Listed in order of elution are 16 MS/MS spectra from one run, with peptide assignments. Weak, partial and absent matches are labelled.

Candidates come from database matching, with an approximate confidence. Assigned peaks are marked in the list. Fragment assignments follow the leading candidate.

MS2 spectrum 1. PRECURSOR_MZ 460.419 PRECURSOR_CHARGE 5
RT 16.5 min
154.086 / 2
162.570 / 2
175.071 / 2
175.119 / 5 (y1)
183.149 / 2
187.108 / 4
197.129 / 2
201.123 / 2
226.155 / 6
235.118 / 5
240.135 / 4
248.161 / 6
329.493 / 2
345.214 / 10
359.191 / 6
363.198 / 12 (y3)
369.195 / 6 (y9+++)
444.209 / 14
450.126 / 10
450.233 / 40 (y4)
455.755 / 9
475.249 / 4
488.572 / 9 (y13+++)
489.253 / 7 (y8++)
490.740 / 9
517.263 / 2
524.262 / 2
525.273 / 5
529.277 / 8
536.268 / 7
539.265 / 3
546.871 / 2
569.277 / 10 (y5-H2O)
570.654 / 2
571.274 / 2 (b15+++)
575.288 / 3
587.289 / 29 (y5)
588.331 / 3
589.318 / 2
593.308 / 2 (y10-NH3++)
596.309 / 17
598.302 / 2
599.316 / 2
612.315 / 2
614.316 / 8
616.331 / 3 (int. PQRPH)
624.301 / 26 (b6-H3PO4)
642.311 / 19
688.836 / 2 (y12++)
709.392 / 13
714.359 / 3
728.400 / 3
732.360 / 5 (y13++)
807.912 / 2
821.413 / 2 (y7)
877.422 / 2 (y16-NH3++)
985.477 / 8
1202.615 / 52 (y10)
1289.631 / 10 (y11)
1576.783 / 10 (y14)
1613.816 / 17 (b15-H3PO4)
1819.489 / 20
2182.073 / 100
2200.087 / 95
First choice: GS[+79.9663]FRGHLSSSPQRPHHSSTR
Confidence: highly likely
Also possible: GSFRGHLS[+79.9663]SSPQRPHHSSTR (less likely)
Chemical formula: C92H145N36O32P
Theoretical neutral mass: 2297.0563 Da
Order not shown by the fragments: G1-H6, P14-H15, S18-T19

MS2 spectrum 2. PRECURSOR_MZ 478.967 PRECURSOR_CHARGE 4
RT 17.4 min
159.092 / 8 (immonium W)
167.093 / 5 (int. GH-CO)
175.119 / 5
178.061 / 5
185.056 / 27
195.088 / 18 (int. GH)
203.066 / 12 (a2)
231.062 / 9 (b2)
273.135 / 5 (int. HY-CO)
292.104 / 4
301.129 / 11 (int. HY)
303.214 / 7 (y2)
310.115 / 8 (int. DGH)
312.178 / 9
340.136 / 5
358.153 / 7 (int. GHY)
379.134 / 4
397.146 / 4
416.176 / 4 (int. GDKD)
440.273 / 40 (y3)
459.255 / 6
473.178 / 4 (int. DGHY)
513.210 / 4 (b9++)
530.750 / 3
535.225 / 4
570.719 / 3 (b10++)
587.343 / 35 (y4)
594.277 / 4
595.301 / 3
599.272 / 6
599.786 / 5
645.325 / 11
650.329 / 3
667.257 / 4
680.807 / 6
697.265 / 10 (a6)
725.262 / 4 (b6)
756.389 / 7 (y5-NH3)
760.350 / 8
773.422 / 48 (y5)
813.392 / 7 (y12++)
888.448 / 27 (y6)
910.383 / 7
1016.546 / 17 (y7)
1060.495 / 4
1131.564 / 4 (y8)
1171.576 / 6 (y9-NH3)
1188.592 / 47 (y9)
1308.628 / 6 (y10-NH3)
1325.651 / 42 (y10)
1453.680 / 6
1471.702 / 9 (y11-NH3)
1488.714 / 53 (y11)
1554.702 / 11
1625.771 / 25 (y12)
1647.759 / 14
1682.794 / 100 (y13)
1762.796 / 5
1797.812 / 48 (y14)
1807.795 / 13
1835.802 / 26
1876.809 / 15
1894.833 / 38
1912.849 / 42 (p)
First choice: DDGHYHGDKDWFHRK
Confidence: almost certain
Chemical formula: C85H113N27O25
Theoretical neutral mass: 1911.8401 Da
Order not shown by the fragments: R14-K15

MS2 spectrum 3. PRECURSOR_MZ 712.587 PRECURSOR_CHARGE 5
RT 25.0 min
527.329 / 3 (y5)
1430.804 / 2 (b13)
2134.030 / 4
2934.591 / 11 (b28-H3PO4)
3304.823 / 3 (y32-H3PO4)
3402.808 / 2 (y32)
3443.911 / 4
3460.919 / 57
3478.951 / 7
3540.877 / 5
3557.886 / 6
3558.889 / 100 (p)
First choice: RPPPPRPNAPPPRPAPPQRPPPPSGQKS[+79.9663]PALAR
Confidence: about even
Also possible: RPPPPRPNAPPPRPAPPQRPPPPS[+79.9663]GQKSPALAR (less likely)

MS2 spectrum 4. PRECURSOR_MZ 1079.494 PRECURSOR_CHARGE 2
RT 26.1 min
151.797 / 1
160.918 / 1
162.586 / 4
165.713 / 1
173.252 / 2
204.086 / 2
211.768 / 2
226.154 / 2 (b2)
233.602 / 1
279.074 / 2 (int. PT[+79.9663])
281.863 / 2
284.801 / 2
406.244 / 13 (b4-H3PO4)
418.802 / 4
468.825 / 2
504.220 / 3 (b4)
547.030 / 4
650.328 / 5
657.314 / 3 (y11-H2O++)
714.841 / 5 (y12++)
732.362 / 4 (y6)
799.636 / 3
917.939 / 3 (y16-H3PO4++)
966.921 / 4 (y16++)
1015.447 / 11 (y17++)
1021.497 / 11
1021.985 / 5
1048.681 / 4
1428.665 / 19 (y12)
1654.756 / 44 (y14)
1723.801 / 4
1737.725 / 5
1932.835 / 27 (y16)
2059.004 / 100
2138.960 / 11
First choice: KPPT[+79.9663]PEPVQEQDAETQQR
Confidence: highly likely
Chemical formula: C87H141N26O36P
Theoretical neutral mass: 2156.9739 Da
Order not shown by the fragments: P3-T4, P5-E6, P7-D12, A13-R18

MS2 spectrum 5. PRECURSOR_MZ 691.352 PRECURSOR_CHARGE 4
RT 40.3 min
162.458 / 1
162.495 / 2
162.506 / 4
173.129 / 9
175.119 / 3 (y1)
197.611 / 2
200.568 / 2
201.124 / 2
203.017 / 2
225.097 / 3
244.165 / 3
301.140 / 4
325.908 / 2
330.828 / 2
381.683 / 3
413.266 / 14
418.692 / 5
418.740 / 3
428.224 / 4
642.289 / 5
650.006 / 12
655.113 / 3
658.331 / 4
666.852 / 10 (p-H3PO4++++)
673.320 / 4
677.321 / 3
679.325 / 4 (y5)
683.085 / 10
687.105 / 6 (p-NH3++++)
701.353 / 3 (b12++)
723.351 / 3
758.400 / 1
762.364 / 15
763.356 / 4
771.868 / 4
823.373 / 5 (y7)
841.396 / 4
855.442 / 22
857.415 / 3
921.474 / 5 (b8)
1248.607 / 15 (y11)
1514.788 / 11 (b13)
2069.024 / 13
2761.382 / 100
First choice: RRSS[+79.9663]ALVAHTELLPSQLGSHETHR
Confidence: about even
Also possible: RRS[+79.9663]SALVAHTELLPSQLGSHETHR (about even); RRSSALVAHT[+79.9663]ELLPSQLGSHETHR (less likely)

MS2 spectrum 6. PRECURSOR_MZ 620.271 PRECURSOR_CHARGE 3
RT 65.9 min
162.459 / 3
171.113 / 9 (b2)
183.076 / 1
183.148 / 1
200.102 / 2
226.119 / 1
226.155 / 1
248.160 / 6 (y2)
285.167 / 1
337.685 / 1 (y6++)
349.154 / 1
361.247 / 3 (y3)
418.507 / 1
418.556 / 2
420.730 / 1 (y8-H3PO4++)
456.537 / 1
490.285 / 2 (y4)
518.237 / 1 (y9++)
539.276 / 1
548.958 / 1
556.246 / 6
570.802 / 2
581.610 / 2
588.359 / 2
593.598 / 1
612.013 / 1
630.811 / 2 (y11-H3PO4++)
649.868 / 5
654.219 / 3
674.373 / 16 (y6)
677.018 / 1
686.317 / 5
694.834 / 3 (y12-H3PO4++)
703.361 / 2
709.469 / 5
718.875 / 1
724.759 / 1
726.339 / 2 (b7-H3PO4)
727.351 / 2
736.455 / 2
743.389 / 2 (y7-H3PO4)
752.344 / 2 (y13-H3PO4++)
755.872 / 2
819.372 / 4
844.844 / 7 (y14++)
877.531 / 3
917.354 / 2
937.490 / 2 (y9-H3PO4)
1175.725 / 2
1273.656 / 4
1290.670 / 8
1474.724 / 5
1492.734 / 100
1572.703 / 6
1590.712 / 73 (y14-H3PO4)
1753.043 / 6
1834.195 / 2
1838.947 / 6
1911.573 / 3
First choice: GISDQRS[+79.9663]PPS[+79.9663]PSELTK
Confidence: almost certain
Chemical formula: C71H121N21O33P2
Theoretical neutral mass: 1857.7911 Da
Order not shown by the fragments: G1-I2, S3-S7, P8-S10, P11-S12, T15-K16

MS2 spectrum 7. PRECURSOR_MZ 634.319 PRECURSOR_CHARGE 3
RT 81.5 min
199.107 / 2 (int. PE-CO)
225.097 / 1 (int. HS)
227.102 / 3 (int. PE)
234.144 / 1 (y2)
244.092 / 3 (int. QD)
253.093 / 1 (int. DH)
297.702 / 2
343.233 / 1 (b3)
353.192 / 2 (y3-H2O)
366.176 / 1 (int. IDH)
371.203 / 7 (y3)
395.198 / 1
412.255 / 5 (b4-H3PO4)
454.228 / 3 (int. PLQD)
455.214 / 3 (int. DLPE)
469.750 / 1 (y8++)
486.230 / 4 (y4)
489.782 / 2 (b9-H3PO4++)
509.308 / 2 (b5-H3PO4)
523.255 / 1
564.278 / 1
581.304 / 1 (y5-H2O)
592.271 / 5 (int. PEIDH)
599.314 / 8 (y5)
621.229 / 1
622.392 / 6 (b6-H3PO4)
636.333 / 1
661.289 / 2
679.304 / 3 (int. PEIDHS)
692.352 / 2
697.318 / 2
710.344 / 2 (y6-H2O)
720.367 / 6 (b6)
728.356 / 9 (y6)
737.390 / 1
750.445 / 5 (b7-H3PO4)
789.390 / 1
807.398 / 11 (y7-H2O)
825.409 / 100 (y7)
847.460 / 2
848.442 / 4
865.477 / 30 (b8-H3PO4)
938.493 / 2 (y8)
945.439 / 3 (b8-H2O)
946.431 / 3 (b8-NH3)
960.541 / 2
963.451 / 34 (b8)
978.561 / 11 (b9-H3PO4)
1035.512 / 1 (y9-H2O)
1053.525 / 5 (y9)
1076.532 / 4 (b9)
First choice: KTLS[+79.9663]PLQDLPEIDHSK
Confidence: almost certain
Chemical formula: C80H134N21O30P
Theoretical neutral mass: 1899.9343 Da
Order not shown by the fragments: K1-L3, S4-L6, S15-K16

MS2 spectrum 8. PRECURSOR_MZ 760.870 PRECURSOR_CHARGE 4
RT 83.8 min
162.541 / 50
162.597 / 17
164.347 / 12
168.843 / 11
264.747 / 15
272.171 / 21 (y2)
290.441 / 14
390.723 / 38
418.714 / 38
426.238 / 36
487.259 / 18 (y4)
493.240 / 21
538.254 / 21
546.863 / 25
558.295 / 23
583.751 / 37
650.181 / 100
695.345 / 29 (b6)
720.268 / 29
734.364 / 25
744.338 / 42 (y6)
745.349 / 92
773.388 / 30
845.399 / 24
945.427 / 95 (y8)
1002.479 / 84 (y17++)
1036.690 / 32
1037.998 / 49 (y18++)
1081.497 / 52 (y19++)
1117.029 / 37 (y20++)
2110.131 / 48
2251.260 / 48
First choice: SHDNKLLASADDFGKVHLFSNPC[+57.0215]SQPR
Confidence: highly likely
Chemical formula: C131H202N40O42S
Theoretical neutral mass: 3039.4621 Da
Order not shown by the fragments: S1-L6, D11-F19, S20-N21, P22-C23, S24-Q25, P26-R27

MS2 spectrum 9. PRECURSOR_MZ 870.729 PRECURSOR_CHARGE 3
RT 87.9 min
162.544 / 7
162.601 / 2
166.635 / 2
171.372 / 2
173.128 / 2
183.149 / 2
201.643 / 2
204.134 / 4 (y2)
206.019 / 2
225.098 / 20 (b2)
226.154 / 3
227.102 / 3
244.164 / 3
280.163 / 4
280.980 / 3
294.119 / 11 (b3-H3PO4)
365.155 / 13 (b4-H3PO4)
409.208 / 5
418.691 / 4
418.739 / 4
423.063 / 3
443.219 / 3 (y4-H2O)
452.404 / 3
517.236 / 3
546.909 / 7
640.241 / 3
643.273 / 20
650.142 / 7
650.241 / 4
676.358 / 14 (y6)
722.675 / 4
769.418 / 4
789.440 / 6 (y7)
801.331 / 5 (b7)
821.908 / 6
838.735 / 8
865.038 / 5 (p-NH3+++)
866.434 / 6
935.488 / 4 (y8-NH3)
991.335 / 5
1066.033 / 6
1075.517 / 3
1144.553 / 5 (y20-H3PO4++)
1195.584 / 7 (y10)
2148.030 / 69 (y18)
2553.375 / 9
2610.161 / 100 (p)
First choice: SHS[+79.9663]APQIQEDEIDQYLSKQEGK
Confidence: highly likely
Chemical formula: C107H169N30O44P
Theoretical neutral mass: 2609.1647 Da
Order not shown by the fragments: S1-H2, S3-A4, P5-I7, Q8-I12, D13-Y15, S17-E20, G21-K22

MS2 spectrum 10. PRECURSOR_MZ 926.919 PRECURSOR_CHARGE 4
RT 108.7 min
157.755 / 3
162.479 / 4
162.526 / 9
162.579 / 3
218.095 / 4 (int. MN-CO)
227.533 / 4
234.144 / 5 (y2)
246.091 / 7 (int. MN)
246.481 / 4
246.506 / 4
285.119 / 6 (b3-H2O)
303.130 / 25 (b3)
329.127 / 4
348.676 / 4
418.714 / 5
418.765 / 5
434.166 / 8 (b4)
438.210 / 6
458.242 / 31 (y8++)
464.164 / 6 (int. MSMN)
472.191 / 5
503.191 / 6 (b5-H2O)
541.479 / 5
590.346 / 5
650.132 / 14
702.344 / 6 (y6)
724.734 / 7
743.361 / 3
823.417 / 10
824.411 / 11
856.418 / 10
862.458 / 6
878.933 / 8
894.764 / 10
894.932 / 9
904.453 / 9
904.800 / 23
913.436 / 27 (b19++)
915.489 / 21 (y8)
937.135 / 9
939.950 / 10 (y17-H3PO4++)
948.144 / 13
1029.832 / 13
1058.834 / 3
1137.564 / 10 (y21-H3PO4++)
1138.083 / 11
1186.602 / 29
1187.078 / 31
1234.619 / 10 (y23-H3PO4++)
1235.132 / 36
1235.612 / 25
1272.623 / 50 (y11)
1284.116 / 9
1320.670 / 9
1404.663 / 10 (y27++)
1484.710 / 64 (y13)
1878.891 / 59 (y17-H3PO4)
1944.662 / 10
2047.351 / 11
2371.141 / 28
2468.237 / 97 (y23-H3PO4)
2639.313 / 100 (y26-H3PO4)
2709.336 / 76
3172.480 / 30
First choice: SSQMSMNMAGGGPPPIGKPDIS[+79.9663]PDLEDGRPAWNSK
Confidence: highly likely
Chemical formula: C153H243N44O55PS3
Theoretical neutral mass: 3703.6470 Da
Order not shown by the fragments: S1-Q3, S5-M8, A9-P19, D20-S22, P23-D24, L25-D27, G28-R29, P30-N33, S34-K35

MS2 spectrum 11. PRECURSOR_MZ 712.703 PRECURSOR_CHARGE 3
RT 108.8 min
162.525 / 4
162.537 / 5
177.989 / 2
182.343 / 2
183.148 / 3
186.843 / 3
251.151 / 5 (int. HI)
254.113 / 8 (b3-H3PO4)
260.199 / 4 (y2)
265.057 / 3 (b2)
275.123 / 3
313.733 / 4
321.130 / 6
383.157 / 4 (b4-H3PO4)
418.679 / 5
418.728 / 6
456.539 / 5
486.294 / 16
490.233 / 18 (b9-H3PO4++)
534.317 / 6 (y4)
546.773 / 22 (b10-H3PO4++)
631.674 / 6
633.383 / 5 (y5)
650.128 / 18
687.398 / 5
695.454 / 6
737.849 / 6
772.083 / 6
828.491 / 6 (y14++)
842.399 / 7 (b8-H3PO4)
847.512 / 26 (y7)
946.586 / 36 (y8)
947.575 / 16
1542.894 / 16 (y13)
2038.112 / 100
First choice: S[+79.9663]PSELFAQHIVTIVHHIK
Confidence: highly likely
Also possible: SPS[+79.9663]ELFAQHIVTIVHHIK (less likely)
Chemical formula: C95H151N26O28P
Theoretical neutral mass: 2135.0929 Da
Order not shown by the fragments: S1-P2, S3-E4, F6-I10, T12-I13, I17-K18

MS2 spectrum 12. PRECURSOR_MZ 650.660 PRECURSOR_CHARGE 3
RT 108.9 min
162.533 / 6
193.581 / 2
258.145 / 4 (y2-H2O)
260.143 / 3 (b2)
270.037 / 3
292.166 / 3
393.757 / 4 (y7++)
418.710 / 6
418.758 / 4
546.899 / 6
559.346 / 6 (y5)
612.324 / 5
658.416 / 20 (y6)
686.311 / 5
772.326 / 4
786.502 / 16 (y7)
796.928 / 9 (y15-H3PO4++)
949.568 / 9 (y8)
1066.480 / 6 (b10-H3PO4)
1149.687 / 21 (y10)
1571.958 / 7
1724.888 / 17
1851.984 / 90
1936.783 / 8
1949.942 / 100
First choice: KMS[+79.9663]TTGDSLYKVLGLEK
Confidence: less likely
Also possible: KMST[+79.9663]TGDSLYKVLGLEK (less likely); KMSTT[+79.9663]GDSLYKVLGLEK (less likely)

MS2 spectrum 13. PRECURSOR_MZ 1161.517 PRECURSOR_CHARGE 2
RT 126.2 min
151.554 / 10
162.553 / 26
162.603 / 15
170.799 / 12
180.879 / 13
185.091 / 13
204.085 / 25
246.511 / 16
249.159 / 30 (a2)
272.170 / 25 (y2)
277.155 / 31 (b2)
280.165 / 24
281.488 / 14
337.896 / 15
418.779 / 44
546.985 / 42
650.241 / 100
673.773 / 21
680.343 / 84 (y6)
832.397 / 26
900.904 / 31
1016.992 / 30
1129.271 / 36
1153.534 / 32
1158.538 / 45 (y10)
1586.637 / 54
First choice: YIYPSLPYS[+79.9663]PITS[+79.9663]PHSSPR
Confidence: less likely
Also possible: YIYPS[+79.9663]LPYSPITS[+79.9663]PHSSPR (less likely); YIY[+79.9663]PSLPYSPITS[+79.9663]PHSSPR (less likely); YIYPSLPY[+79.9663]SPITS[+79.9663]PHSSPR (less likely)

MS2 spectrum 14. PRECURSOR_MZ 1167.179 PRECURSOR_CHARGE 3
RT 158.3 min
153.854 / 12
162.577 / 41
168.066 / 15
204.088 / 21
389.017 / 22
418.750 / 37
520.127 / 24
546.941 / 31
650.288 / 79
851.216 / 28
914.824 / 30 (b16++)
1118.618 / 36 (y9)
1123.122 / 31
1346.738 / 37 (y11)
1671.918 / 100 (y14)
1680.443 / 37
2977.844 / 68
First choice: KTS[+79.9663]DDGGES[+79.9663]PDHDVEVPEVDLFQLQVNTLR
Confidence: less likely
Also possible: KT[+79.9663]SDDGGES[+79.9663]PDHDVEVPEVDLFQLQVNTLR (less likely)

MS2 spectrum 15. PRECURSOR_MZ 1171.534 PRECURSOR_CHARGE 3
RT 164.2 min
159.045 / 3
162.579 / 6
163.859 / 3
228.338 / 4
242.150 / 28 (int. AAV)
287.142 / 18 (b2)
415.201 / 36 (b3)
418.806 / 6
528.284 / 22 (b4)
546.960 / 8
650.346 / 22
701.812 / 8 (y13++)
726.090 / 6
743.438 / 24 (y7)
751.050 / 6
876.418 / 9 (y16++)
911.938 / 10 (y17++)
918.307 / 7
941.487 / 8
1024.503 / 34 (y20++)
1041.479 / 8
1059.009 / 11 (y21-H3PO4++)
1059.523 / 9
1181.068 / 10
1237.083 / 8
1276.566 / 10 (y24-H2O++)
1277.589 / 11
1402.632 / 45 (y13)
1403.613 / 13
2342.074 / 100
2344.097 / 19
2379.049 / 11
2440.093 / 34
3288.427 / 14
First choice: [+42.0106]-MLQLNDSVEPES[+79.9663]PGAAVLHPGDC[+57.0215]DDGLEVVAR
Confidence: more likely than not
Also possible: [+42.0106]-MLQLNDS[+79.9663]VEPESPGAAVLHPGDC[+57.0215]DDGLEVVAR (less likely)

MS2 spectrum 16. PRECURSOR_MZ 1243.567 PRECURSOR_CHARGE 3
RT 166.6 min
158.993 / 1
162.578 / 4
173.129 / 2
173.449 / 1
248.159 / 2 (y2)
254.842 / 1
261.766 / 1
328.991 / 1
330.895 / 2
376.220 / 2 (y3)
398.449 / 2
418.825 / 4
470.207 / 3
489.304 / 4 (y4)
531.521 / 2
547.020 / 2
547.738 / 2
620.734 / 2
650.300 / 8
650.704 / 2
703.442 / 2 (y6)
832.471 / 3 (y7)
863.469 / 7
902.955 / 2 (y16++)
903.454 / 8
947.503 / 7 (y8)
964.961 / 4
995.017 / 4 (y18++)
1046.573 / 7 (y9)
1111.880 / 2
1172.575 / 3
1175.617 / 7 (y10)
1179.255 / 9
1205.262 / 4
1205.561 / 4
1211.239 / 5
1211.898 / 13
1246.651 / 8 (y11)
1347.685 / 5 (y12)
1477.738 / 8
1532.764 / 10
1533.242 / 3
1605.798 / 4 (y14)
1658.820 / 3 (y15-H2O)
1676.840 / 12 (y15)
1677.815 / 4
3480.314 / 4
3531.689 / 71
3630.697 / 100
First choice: S[+79.9663]LMSS[+79.9663]PEDLTKDFEALKAEETAEVDETLLQTK
Confidence: less likely
Also possible: SLMS[+79.9663]S[+79.9663]PEDLTKDFEALKAEETAEVDETLLQTK (less likely); S[+79.9663]LMS[+79.9663]SPEDLTKDFEALKAEETAEVDETLLQTK (less likely); SLMSS[+79.9663]PEDLT[+79.9663]KDFEALKAEETAEVDETLLQTK (less likely)

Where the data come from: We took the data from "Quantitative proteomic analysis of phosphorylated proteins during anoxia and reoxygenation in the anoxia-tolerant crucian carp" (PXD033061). The sample analysed here came from Carassius carassius. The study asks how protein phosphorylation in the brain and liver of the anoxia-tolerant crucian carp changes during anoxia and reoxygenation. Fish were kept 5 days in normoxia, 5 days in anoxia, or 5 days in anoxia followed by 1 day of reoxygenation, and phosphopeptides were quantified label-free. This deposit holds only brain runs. Experimental condition: material: brain; extract: phosphopeptides (TiO2 enrichment). The protein sample was treated with trypsin for digestion. The mass spectrometer was Q Exactive.